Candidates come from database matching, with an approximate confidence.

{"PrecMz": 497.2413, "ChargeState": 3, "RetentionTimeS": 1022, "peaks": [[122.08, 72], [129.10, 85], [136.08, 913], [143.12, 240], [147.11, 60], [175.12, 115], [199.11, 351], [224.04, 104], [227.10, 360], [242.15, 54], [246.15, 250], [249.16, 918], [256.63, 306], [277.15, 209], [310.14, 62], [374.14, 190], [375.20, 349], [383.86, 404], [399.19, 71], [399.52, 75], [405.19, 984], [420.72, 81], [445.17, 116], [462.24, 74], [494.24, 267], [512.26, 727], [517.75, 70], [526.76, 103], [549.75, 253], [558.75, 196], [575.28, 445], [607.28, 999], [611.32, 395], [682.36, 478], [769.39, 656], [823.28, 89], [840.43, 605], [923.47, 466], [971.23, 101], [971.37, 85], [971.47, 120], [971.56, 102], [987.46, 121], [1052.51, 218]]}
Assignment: IYPEM(+15.99)ASAVHEAR (prob. 99%)
PTMs: oxidation on M5; Molecular formula: C64H100N18O21S; Calculated monoisotopic mass: 1488.7031 Da; Precursor mass error: -0.7 ppm; Bonds covered: 11 of 12; Protein: Intraflagellar transport protein 122 (SS50377_16101, V6LHS2); Residues: 1077-1089; Order taken from the database: I1-Y2
Annotation: 175.12 [y(1) +R] | 246.15 [y(2) +A] | 375.20 [y(3) +E] | 512.26 [y(4) +H] | 256.63 [y(4) 2+] | 611.32 [y(5) +V] | 682.36 [y(6) +A] | 769.39 [y(7) +S] | 840.43 [y(8) +A] | 420.72 [y(8) 2+] | 987.46 [y(9) +M(+15.99)] | 494.24 [y(9) 2+] | 558.75 [y(10) 2+ +E] | 607.28 [y(11) 2+ +P] | 405.19 [y(11) 3+] | 277.15 [b(2) +IY] | 923.47 [y(9)-CH4SO] | 462.24 [y(9)-CH4SO 2+] | 1052.51 [y(10)-CH4SO] | 526.76 [y(10)-CH4SO 2+] | 549.75 [y(10)-H2O 2+] | 575.28 [y(11)-CH4SO 2+] | 249.16 [a(2)] | 199.11 [int. PE-CO] | 227.10 [int. PE] | 374.14 [int. PEM(+15.99)] | 445.17 [int. PEM(+15.99)A] | 136.08 [immonium Y]

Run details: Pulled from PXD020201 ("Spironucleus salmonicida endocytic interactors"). Organism of origin: Spironucleus salmonicida. Sample details: extract: native anti-HA co-immunoprecipitation eluate. The digest was prepared with trypsin. Acquisition instrument: Orbitrap Fusion Lumos.